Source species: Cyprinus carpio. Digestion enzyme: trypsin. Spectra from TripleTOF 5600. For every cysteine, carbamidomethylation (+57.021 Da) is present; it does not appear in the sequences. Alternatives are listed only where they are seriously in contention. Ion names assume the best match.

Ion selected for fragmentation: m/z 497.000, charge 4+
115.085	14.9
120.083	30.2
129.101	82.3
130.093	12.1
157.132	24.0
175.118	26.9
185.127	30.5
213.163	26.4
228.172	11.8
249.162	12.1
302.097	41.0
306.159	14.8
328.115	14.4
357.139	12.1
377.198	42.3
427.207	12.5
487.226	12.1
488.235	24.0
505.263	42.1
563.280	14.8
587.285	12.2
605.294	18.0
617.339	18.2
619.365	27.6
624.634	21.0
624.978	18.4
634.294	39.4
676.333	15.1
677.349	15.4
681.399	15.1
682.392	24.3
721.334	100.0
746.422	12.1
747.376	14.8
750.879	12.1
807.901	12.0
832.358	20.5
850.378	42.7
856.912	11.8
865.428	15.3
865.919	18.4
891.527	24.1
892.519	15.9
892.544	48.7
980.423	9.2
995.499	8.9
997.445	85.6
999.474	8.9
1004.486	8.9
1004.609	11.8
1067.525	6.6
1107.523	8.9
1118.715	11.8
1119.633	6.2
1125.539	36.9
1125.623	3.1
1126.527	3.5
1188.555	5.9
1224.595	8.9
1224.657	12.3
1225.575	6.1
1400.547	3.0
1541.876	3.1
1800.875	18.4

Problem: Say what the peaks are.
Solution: 120.083 = immonium F, 157.132 = a_2, 175.118 = y_1, 185.127 = b_2, 228.172 = a_3, 302.097 = int ADD, 306.159 = y_2, 377.198 = y_3, 488.235 = y_4-NH3, 505.263 = y_4, 563.280 = y_9 2+, 624.634 = y_16 3+, 634.294 = y_5, 721.334 = y_6, 807.901 = y_13 2+, 832.358 = y_7-H2O, 850.378 = y_7, 856.912 = y_14-NH3 2+, 865.428 = y_14 2+, 980.423 = y_8-NH3, 997.445 = y_8, 1107.523 = y_9-H2O, 1125.539 = y_9, 1224.595 = y_10, 1800.875 = y_15

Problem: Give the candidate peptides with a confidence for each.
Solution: LAADDFKVKFESEQAMR (0.99)

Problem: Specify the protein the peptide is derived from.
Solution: Zgc:92380 (A0A8C2HVR3), residues 137 to 153 (not unique: other genes encoding it, 16).

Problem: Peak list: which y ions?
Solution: y1, y2, y3, y4, y5, y6, y7, y8, y9, y10, y13, y14, y15 and y16.